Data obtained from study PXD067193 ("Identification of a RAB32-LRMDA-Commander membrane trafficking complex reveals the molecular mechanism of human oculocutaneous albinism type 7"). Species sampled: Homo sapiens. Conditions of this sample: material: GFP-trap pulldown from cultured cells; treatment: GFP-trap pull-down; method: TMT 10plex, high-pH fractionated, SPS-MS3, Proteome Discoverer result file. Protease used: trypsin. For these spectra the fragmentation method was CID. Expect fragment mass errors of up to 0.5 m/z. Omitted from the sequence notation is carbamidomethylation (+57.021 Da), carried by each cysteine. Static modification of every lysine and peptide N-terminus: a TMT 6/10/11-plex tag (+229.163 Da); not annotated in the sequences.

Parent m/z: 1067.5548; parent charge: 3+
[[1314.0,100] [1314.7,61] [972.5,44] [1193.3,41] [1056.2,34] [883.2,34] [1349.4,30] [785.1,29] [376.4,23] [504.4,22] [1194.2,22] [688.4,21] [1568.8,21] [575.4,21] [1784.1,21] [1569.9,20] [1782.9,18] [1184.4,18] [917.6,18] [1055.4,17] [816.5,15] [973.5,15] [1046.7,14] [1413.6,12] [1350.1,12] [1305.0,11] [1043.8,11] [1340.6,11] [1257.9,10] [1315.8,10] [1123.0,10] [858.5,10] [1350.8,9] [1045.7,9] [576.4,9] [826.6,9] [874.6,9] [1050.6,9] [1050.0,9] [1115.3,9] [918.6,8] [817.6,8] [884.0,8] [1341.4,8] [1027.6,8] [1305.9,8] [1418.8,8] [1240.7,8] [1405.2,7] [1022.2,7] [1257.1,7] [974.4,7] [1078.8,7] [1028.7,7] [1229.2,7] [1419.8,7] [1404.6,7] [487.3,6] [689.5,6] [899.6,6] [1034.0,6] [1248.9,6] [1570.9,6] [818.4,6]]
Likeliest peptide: LEQEENPGNDNVTIMELQTQLAQK (confidence 0.99)
Modifications: only the fixed ones | Calculated monoisotopic mass: 3199.6437 Da | Precursor error: -0.3 ppm | Neutral mass: 3199.643 Da | Residues the ladder does not order: L1-E5, P7-N9, D10-V12, T13-I14, M15-E16
Interpreted peaks:
1314.0: b21(2+)
972.5: b6
1193.3: b19(2+)
883.2: b14-18(2+)
1349.4: b22(2+)
785.1: b12(2+)
376.4: y1
504.4: y2
688.4: y4
1568.8: b12
575.4: y3
1784.1: b14 iso1
1569.9: b12 iso1
1782.9: b14
917.6: y6
816.5: y5
973.5: b6 iso1
1413.6: b23(2+)
1305.0: b21-18(2+)
858.5: b5
1045.7: y7
576.4: y3 iso1
826.6: b13-18(2+)
1115.3: y18(2+)
918.6: y6 iso1
817.6: y5 iso1
1027.6: y7-18
1418.8: y10
1240.7: b9
1022.2: b16(2+)
1257.1: b20(2+)
1078.8: b17(2+)
1419.8: y10 iso1
487.3: y2-17
689.5: y4 iso1
899.6: y6-18